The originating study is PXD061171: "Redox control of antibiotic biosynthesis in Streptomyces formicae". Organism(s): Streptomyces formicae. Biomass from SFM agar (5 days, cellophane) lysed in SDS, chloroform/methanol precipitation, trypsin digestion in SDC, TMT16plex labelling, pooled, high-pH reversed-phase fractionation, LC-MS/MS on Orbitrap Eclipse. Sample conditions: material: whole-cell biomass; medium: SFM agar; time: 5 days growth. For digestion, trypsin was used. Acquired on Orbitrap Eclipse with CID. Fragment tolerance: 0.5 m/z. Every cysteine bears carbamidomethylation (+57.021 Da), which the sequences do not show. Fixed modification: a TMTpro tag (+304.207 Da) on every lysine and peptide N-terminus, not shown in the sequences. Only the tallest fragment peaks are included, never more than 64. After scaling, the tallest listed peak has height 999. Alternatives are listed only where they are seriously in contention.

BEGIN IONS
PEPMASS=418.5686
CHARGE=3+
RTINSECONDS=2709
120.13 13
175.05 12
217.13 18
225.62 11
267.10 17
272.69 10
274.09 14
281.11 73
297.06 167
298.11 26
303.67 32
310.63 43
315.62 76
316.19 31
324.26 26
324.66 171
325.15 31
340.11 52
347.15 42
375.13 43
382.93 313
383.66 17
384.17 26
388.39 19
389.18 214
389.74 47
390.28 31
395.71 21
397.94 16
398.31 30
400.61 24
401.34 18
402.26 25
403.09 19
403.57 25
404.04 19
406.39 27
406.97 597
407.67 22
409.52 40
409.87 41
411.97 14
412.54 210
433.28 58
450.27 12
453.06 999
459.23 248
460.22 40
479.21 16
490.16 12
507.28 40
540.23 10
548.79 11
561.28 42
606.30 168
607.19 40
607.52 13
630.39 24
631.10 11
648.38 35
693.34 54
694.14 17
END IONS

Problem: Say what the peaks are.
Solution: y_4 = 459.23 | b_4-H2O^2+ = 389.18 | precursor-H2O^3+ = 412.54 | b_3^2+ = 324.66 | y_5 = 606.30 | b_1 = 433.28 | y_6 = 693.34 | y_6^2+ = 347.15 | b_2 = 561.28 | y_4 M+1 = 460.22 | y_5 M+1 = 607.19 | b_3 = 648.38 | y_5^2+ = 303.67 | b_4^2+ = 398.31 | y_3 = 402.26 | b_3-H2O = 630.39 | y_6 M+1 = 694.14

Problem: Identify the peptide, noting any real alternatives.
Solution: QQSFGQVR
How sure: near certain, 99%

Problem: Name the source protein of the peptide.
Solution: Tellurium resistance protein TerD (KY5_2444c, A0A291Q782), residues 118 to 125 (not unique: other genes encoding it, 1).

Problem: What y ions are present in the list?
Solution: y3, y4, y5 and y6.